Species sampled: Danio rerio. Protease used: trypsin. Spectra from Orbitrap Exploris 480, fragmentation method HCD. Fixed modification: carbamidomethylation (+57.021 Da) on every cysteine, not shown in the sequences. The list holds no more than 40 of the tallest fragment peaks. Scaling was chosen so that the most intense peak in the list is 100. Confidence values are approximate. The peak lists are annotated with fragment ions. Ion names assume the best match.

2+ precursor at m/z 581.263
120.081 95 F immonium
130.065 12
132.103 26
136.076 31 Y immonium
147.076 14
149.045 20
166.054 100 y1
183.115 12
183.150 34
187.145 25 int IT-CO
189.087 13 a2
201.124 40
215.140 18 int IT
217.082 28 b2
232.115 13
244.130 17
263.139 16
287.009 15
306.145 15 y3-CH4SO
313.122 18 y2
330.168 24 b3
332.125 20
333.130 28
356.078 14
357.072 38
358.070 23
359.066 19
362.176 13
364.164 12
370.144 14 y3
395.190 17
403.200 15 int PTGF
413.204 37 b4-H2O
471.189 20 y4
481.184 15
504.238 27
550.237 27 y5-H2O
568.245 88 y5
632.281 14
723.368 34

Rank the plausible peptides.
TDITYPTGFM[+15.9949]
Probability correct: 99%
Runners-up: none close